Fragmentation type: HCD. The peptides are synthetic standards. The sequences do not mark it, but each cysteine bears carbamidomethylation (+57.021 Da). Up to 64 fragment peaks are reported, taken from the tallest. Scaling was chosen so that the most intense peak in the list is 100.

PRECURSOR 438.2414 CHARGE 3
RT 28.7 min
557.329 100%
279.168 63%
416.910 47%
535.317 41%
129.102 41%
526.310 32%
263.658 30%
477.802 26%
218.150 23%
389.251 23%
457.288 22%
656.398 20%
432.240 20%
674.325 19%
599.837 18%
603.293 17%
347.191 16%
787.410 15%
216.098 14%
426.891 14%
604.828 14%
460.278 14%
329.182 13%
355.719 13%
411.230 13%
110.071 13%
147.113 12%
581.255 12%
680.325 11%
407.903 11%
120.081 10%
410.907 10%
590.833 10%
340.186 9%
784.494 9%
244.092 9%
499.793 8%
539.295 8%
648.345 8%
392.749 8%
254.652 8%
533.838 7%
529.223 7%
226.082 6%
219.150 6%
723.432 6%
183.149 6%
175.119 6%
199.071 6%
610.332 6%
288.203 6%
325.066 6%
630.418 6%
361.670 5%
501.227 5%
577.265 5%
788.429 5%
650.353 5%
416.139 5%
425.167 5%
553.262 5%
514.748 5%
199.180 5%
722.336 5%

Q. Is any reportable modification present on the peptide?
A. No modification to report.

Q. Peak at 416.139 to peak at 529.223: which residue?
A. Observed difference: 113.084. Matching residue: leucine or isoleucine (L/I). Residue mass: 113.084.

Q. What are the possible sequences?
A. NEDGIKVPIEAK - 99%

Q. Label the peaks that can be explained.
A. 129.102 y1-H2O, 147.113 y1, 216.098 a2, 218.150 y2, 226.082 b2-H2O, 244.092 b2, 279.168 y5++, 329.182 y3-H2O, 340.186 internal PIE, 347.191 y3, 392.749 y7++, 416.139 b4, 432.240 precursor-H2O+++, 460.278 y4, 477.802 y9++, 501.227 a5, 526.310 y10-H2O++, 529.223 b5, 535.317 y10++, 557.329 y5, 590.833 y11-H2O++, 599.837 y11++, 656.398 y6, 784.494 y7

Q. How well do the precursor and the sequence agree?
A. The error is -0.8 ppm, given a calculated m/z of 438.2418.

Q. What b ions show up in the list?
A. b2, b4 and b5.

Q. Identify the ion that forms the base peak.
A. For m/z 557.329, the assignment is y5: the last 5 residues (PIEAK), charge 1+.

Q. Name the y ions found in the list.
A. y1, y2, y3, y4, y5, y6, y7, y9, y10 and y11.